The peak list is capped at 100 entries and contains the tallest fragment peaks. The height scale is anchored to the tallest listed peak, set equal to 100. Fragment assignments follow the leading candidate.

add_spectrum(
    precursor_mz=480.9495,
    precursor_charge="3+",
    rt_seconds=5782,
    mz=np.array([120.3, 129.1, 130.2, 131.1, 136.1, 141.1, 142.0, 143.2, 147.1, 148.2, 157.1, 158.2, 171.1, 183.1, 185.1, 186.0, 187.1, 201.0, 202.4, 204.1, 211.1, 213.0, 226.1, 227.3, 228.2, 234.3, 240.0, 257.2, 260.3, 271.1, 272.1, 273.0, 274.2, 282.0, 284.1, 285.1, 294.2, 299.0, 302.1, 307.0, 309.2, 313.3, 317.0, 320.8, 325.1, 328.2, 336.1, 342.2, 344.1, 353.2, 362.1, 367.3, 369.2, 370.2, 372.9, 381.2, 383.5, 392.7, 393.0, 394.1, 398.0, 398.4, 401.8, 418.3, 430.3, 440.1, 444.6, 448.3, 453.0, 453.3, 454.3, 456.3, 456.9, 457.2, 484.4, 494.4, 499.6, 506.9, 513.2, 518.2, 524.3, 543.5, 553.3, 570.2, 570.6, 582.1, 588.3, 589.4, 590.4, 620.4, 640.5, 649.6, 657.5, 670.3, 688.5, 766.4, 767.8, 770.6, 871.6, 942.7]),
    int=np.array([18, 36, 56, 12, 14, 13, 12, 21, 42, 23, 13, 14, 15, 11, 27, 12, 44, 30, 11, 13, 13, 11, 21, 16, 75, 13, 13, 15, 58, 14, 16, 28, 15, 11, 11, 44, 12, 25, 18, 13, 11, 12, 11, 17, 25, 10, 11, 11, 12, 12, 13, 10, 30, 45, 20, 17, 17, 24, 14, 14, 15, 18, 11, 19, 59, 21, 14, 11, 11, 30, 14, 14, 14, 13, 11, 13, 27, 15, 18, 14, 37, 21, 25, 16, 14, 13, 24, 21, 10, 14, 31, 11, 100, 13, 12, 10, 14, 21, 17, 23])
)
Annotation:
* 129.1 = y1-18
* 147.1 = y1
* 187.1 = y3(2+)
* 228.2 = b2
* 260.3 = y2
* 370.2 = b4
* 393.0 = b8(2+)
* 430.3 = y4
* 543.5 = y5
* 570.2 = b6
* 657.5 = y6
* 770.6 = y7
* 871.6 = y8
* 942.7 = y9
Candidate: LNAAEATINLGLIK (high)
PTMs: none
Formula: C64H113N17O20
Theoretical neutral mass: 1439.8348 Da
Precursor mass error: -5.6 ppm
Intensity explained: 28%
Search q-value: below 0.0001
Protein's organism: Prymnesium parvum
Observed mass: 1439.827 Da
Order not fixed by the main ion series: L1-N2

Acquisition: This sample is of Prymnesium parvum origin. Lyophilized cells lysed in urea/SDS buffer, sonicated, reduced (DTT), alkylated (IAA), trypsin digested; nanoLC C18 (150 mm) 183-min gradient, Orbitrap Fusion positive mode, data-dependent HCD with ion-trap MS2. Sample details: strain: 12B1; material: lyophilized cell pellet; extract: tryptic peptides (urea/SDS lysate). Enzyme used for proteolysis: trypsin. Mass spectrometer: Orbitrap Fusion. Fragmentation method: HCD. Fragment m/z values are accurate only to about 0.5.